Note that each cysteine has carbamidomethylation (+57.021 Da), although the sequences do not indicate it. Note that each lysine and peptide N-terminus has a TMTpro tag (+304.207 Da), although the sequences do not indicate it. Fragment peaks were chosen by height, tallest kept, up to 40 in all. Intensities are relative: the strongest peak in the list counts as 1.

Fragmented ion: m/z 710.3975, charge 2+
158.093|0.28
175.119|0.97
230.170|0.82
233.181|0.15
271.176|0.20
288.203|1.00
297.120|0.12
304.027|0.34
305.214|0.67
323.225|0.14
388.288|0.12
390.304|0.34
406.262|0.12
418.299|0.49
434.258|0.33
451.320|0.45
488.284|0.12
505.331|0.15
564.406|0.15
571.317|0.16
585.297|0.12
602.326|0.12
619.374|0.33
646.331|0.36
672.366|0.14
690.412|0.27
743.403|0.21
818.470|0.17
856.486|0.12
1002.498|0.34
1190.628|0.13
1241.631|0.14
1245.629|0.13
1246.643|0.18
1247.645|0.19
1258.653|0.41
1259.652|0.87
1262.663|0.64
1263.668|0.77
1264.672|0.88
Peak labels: 175.119: y1 +R, 288.203: y2 +L, 488.284: y4 +AE, 602.326: y5 +N, 1002.498: y9, 418.299: b1 +I, 505.331: b2 +S, 619.374: b3 +N, 690.412: b4 +A, 818.470: b5 +Q, 158.093: y1-NH3, 271.176: y2-NH3, 585.297: y5-NH3, 390.304: a1, 305.214: tag ion
Interpretation: ISNAQNAELR (99%)
Modified residues: only the fixed ones; Chemical formula: C53[13C]7H103N17[15N]2O20; Calculated monoisotopic mass: 1418.7802 Da; Mass error: +0.2 ppm; Matched intensity: 41%; Taxon: Rattus norvegicus

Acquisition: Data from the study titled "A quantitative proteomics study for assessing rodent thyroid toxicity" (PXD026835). Sample origin: Rattus norvegicus. Conditions of this sample: strain: Wistar (RjHan:WI), male; material: liver; fraction: 1. The proteins were cleaved with trypsin. Run on Q Exactive HF, fragmented with HCD.